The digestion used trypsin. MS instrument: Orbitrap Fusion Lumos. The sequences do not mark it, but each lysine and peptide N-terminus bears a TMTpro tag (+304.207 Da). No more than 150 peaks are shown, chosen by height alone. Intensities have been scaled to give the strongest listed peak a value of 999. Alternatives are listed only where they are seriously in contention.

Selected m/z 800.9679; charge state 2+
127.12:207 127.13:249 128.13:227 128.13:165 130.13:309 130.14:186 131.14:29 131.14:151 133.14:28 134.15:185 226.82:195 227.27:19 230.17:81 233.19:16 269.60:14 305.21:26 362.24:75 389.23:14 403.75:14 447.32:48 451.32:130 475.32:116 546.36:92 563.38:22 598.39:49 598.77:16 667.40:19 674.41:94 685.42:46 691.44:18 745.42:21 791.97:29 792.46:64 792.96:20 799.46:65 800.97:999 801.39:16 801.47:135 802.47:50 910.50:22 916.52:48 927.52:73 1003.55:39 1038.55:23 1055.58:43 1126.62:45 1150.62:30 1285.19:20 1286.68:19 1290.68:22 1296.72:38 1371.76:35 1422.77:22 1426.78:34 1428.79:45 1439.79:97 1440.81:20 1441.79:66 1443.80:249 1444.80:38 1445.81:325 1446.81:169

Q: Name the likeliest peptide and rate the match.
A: GIAQQNSFK, probability 0.99

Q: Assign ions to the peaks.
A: 127.12 = reporter ion; 127.13 = reporter ion; 128.13 = reporter ion; 128.13 = reporter ion; 130.13 = reporter ion; 130.14 = reporter ion; 131.14 = reporter ion; 131.14 = reporter ion; 133.14 = reporter ion; 134.15 = reporter ion; 305.21 = whole tag; 362.24 = b1; 447.32 = a2; 451.32 = y1; 475.32 = b2; 546.36 = b3; 598.39 = y2; 674.41 = b4; 685.42 = y3; 791.97 = parent-H2O^2+; 792.46 = parent-NH3^2+; 792.96 = parent-NH3^2+ iso1; 800.97 = parent^2+; 801.47 = parent^2+ iso1; 910.50 = y5-NH3; 916.52 = b6; 927.52 = y5; 1003.55 = b7; 1038.55 = y6-NH3; 1055.58 = y6; 1126.62 = y7; 1150.62 = b8

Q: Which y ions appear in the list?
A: y1, y2, y3, y5, y6 and y7.

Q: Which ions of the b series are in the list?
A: b1, b2, b3, b4, b6, b7 and b8.